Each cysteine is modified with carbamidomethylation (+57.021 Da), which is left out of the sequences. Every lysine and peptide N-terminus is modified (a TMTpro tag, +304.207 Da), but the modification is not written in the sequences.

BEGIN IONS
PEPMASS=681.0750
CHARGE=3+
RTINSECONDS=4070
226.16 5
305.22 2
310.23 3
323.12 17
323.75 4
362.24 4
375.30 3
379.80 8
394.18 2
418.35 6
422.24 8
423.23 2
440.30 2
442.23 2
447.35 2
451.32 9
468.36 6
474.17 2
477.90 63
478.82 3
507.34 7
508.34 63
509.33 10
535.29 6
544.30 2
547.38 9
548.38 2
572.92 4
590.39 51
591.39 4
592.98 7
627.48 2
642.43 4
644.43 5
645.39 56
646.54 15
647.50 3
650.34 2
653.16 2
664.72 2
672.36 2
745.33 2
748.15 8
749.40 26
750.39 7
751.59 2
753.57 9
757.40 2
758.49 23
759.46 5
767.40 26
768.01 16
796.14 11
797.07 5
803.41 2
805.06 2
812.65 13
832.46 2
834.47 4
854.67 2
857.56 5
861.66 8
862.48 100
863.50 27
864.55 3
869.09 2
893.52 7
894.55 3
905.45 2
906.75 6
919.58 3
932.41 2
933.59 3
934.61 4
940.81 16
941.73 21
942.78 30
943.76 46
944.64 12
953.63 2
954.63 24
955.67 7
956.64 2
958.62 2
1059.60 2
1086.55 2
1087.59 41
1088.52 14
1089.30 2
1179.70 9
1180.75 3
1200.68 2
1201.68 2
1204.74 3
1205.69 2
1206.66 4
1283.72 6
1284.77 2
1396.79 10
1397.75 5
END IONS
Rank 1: LEMALPQPVLHGK
Match probability: 0.99
Precursor mass error: -0.9 ppm
Explained intensity: 69%
Backbone bonds with an ion: 10 of 12
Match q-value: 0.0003
Order not fixed by the main ion series: M3-A4, P6-Q7
Labelled peaks: b5 862.48; y6(2+) 477.90; y2 508.34; y3 645.39; y8(2+) 590.39; b7 1087.59; b5+i 863.50; b11(2+) 767.40; b4 749.40; y6 954.63; y4 758.49; y3(2+) 323.12; y3+i 646.54; b7+i 1088.52; y12(2+) 812.65; b12(2+) 796.14; y2+i 509.33; b10 1396.79; y8 1179.70; b2 547.38; y1 451.32; y11(2+) 748.15; y4(2+) 379.80; b8(2+) 592.98; b4+i 750.39; y6+i 955.67; b9 1283.72; b1 418.35; y1(2+) 226.16; y4+i 759.46; y5 857.56; b10+i 1397.75; a5 834.47; b9(2+) 642.43; y8+i 1180.75; b2+i 548.38; a3 650.34; b9+i 1284.77

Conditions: Organism of origin: Homo sapiens. Sample conditions: material: retina (macular punch inferior to fovea); mixed in multiplex: post-mortem interval 12 h and 18 h, 7 donors; fraction: high pH fraction 32% acetonitrile. The sample was digested using trypsin. Instrument: Orbitrap Eclipse; fragmentation: CID. Fragment masses are of low resolution, good to about 0.5 m/z.